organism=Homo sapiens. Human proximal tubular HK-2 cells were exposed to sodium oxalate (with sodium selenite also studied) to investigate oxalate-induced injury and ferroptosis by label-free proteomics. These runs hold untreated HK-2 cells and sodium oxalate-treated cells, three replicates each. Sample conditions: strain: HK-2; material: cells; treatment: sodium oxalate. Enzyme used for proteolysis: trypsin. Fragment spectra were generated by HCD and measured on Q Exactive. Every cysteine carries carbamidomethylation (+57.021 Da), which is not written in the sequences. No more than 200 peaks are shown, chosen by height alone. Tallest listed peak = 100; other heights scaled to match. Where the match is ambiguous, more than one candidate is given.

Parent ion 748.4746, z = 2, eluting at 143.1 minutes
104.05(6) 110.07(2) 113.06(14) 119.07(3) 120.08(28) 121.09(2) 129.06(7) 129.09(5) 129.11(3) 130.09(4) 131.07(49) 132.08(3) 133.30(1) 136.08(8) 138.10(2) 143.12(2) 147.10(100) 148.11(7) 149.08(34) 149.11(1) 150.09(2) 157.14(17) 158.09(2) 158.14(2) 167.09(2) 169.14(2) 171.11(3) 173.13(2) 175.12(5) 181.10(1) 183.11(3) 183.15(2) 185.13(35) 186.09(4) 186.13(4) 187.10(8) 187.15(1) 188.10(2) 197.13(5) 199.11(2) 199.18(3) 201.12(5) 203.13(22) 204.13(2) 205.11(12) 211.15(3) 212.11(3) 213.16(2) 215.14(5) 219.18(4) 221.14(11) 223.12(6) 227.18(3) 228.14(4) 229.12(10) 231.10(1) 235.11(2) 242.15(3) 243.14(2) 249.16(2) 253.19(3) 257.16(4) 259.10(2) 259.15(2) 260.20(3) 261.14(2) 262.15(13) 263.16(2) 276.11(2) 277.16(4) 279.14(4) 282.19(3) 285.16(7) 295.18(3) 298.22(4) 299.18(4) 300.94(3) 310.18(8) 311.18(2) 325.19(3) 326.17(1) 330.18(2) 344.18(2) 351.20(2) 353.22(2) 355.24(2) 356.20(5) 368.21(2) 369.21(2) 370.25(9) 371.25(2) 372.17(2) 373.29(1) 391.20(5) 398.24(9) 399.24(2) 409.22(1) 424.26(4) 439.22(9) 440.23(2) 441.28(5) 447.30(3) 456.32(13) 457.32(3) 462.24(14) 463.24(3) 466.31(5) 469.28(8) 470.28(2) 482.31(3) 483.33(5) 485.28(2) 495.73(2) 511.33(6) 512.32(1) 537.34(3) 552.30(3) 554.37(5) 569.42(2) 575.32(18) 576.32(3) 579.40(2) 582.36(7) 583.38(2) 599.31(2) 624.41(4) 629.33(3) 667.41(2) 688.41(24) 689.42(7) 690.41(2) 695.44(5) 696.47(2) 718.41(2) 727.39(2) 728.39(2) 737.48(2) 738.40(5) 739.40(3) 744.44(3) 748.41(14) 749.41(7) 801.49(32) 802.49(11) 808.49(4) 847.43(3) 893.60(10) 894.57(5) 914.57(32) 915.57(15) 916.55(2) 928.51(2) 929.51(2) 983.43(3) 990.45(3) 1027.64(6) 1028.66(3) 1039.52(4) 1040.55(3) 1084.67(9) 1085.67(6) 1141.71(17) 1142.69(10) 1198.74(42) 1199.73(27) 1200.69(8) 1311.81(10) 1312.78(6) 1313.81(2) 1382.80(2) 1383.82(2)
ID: LALGGGLLLLLAESR, probability 0.99
Modifications: none
Calculated monoisotopic mass: 1494.9134 Da
Mass error: +14.2 ppm
Intensity explained: 33%
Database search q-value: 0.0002
Protein: Surfeit locus protein 4 (SURF4, O15260)
Neutral mass: 1494.935 Da
Fragment annotation: 157.14 -> a(2), 158.09 -> y(1)-NH3, 158.14 -> a(2) M+1, 175.12 -> y(1), 185.13 -> b(2), 228.14 -> internal-LGG, 242.15 -> internal-ALG, 262.15 -> y(2), 263.16 -> y(2) M+1, 285.16 -> internal-LGGG, 298.22 -> b(3), 299.18 -> internal-ALGG, 355.24 -> b(4), 391.20 -> y(3), 462.24 -> y(4), 469.28 -> b(6), 575.32 -> y(5), 582.36 -> b(7), 688.41 -> y(6), 695.44 -> b(8), 801.49 -> y(7), 802.49 -> y(7) M+1, 914.57 -> y(8), 915.57 -> y(8) M+1, 1027.64 -> y(9), 1028.66 -> y(9) M+1, 1084.67 -> y(10), 1085.67 -> y(10) M+1, 1141.71 -> y(11), 1198.74 -> y(12), 1311.81 -> y(13)